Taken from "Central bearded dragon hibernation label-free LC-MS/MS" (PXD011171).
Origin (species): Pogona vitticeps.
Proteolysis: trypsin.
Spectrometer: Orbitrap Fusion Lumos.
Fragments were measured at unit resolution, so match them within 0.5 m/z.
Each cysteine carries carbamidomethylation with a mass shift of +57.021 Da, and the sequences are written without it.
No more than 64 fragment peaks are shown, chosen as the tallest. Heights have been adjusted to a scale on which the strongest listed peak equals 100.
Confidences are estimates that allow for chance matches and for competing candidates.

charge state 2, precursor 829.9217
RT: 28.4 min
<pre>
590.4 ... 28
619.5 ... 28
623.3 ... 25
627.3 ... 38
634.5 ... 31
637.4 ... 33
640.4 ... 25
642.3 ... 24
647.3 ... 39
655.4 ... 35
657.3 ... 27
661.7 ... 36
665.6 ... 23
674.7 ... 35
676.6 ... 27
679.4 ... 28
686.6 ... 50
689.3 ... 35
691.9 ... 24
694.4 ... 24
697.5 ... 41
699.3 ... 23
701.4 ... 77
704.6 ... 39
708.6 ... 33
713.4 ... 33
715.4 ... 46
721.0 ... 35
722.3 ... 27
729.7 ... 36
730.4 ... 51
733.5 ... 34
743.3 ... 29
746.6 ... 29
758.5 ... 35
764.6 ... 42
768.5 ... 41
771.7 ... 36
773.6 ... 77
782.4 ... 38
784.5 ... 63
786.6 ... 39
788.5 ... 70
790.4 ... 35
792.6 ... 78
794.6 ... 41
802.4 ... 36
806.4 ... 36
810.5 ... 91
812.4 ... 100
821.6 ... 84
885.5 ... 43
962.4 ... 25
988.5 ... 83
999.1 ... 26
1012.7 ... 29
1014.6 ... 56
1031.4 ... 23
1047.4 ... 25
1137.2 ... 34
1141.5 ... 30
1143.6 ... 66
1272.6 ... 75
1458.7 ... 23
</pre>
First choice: ISSVEEETHEKKSR, 0.99
Formula: C68H115N21O27 | Theoretical neutral mass: 1657.8271 Da | Precursor mass error: +1.0 ppm | Explained intensity: 22% | Taxon: Pogona vitticeps | Measured neutral mass: 1657.829 Da | Order not fixed by the main ion series: S13-R14
Matched peaks: 647.3 y(5)+ | 784.5 y(6)+ | 885.5 y(7)+ | 1014.6 y(8)+ | 1143.6 y(9)+ | 1272.6 y(10)+ | 686.6 y(11)++ | 1458.7 y(12)+ | 773.6 y(13)++ | 1141.5 b(10)+ | 699.3 b(12)++ | 627.3 b(6)-H2O+